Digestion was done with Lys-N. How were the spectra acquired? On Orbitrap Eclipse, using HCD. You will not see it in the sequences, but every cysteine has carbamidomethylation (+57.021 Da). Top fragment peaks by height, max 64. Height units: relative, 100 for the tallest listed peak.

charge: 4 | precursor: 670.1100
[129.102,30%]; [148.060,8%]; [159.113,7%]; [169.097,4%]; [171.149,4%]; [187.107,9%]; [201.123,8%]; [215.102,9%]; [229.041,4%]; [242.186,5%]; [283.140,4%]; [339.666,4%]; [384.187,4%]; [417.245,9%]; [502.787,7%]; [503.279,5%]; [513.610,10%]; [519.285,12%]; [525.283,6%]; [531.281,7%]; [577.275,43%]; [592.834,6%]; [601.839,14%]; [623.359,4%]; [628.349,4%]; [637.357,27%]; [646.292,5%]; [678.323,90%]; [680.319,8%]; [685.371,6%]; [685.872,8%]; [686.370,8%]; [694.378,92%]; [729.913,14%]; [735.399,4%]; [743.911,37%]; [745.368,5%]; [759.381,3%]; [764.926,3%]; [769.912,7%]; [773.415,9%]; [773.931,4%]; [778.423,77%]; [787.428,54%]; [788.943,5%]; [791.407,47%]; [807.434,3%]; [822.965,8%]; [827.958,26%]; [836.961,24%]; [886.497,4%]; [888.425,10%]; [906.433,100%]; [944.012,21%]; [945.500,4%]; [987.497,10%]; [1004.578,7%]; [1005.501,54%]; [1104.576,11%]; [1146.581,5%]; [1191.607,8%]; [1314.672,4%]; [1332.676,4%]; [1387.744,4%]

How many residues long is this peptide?
24 residues long.

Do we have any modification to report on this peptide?
No.

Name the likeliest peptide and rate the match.
KLTGMAFRVPTANVSVVDLTCRLE
Conf.: 0.99

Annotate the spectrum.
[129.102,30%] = ?; [148.060,8%] = y1; [159.113,7%] = internal-VS-CO; [169.097,4%] = internal-VS-H2O; [171.149,4%] = ?; [187.107,9%] = internal-VS; [201.123,8%] = ?; [215.102,9%] = internal-VD; [229.041,4%] = ?; [242.186,5%] = b2; [283.140,4%] = ?; [339.666,4%] = y5^2; [384.187,4%] = internal-PTAN; [417.245,9%] = y3; [502.787,7%] = b9^2; [503.279,5%] = ?; [513.610,10%] = ?; [519.285,12%] = ?; [525.283,6%] = b15^3; [531.281,7%] = ?; [577.275,43%] = y4; [592.834,6%] = b11-H2O^2; [601.839,14%] = b11^2; [623.359,4%] = ?; [628.349,4%] = b12-H2O^2; [637.357,27%] = b12^2; [646.292,5%] = ?; [678.323,90%] = y5; [680.319,8%] = ?; [685.371,6%] = b13-H2O^2; [685.872,8%] = b13-NH3^2; [686.370,8%] = b13-NH3^2 M+1; [694.378,92%] = b13^2; [729.913,14%] = ?; [735.399,4%] = b14-NH3^2; [743.911,37%] = b14^2; [745.368,5%] = ?; [759.381,3%] = ?; [764.926,3%] = ?; [769.912,7%] = ?; [773.415,9%] = ?; [773.931,4%] = ?; [778.423,77%] = b15-H2O^2; [787.428,54%] = b15^2; [788.943,5%] = ?; [791.407,47%] = y6; [807.434,3%] = ?; [822.965,8%] = ?; [827.958,26%] = b16-H2O^2; [836.961,24%] = b16^2; [886.497,4%] = b17^2; [888.425,10%] = y7-H2O; [906.433,100%] = y7; [944.012,21%] = b18^2; [945.500,4%] = ?; [987.497,10%] = y8-H2O; [1004.578,7%] = b9; [1005.501,54%] = y8; [1104.576,11%] = y9; [1146.581,5%] = ?; [1191.607,8%] = y10; [1314.672,4%] = ?; [1332.676,4%] = ?; [1387.744,4%] = b13

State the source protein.
Glyceraldehyde-3-phosphate dehydrogenase (GAPDH, P04406), residues 227 to 250.

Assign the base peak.
Identity of m/z 906.433: y7 - the last 7 residues (DLTCRLE), charge 1+.

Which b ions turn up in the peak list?
b2, b9, b11, b12, b13, b14, b15, b16, b17 and b18.